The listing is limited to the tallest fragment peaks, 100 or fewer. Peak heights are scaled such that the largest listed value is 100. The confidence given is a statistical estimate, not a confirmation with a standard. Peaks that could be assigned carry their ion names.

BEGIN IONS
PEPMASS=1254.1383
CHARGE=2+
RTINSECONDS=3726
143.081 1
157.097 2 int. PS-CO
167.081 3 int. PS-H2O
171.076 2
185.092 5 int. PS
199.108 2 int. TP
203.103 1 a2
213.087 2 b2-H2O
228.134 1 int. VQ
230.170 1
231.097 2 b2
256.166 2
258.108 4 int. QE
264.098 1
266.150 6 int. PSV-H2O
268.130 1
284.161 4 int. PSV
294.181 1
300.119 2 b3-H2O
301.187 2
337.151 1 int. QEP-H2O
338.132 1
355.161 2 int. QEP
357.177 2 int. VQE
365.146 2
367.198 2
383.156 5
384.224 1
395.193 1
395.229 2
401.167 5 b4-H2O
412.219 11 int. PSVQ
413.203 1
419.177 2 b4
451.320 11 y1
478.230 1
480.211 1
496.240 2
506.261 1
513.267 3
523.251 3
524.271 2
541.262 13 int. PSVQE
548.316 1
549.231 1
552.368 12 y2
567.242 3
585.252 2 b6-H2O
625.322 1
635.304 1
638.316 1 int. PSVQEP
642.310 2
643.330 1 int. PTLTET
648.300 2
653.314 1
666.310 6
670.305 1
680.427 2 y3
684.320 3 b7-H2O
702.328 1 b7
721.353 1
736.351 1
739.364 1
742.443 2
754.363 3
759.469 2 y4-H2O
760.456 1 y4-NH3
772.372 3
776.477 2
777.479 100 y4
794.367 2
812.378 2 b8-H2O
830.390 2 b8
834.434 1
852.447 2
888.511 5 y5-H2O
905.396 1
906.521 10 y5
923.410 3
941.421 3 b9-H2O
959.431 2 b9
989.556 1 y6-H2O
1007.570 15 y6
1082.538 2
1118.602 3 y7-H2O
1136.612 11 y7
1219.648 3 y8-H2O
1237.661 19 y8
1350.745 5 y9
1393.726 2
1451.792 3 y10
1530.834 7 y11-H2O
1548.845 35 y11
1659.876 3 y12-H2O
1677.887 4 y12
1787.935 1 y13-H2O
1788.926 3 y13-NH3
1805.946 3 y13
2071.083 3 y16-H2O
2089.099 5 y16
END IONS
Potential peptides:
- ETSTPSVQEPTLTETEPQTK[+304.2071]	99%
Modifications: a TMTpro tag on K20
Molecular formula: C100[13C]7H176N24[15N]2O42
Error: +0.4 ppm
Bond coverage: 15 of 19
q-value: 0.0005
Species: Rattus norvegicus
Residues whose order the peaks leave open: E1-T2, S3-T4, P5-V7

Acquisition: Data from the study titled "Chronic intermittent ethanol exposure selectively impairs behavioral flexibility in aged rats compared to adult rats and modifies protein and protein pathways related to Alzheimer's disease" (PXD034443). Organism of origin: Rattus norvegicus. Sample conditions: material: hippocampus; time: young adult (8 weeks old at start); tmt mix: ethanol gavage and water gavage rats; fraction: 2. Enzyme: trypsin. MS used: Q Exactive HF.